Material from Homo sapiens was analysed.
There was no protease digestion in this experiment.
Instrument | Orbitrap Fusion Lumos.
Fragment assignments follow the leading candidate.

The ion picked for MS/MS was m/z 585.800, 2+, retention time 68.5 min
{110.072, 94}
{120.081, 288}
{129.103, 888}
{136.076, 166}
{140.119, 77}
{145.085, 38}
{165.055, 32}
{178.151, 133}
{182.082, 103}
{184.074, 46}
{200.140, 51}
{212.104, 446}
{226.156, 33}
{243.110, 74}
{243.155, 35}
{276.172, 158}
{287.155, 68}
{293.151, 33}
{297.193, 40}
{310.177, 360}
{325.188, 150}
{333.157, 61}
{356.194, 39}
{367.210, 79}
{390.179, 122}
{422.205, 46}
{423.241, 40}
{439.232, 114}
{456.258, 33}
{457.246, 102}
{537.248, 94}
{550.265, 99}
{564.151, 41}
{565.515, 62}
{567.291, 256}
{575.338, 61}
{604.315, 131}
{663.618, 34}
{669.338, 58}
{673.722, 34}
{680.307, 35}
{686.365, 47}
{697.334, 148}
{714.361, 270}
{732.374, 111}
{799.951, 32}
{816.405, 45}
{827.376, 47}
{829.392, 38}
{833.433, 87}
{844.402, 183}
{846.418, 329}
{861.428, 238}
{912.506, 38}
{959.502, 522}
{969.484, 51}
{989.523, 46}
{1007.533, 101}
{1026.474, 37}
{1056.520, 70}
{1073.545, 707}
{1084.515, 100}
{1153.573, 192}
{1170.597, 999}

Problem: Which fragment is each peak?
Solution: 182.082 y_1 +Y, 310.177 y_2 +K, 457.246 y_3 +F, 604.315 y_4 +F, 732.374 y_5 +Q, 846.418 y_6 +N, 959.502 y_7 +I, 1073.545 y_8 +N, 212.104 b_2 +PN, 325.188 b_3 +I, 439.232 b_4 +N, 567.291 b_5 +Q, 714.361 b_6 +F, 861.428 b_7 +F, 989.523 b_8 +K, 293.151 y_2-NH3, 829.392 y_6-NH3, 1056.520 y_8-NH3, 422.205 b_4-NH3, 550.265 b_5-NH3, 697.334 b_6-NH3, 844.402 b_7-NH3, 297.193 a_3, 686.365 a_6, 833.433 a_7, 1170.597 prec, 243.110 NQ internal, 276.172 FK internal, 356.194 INQ internal, 390.179 NQF internal, 423.241 FFK internal, 537.248 NQFF internal, 120.081 F immonium, 136.076 Y immonium

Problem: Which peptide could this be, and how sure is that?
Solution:
- PNINQFFKY	99%

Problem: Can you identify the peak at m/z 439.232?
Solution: The ion at m/z 439.232 is b_4, corresponding to the first 4 residues (PNIN), charge 1+.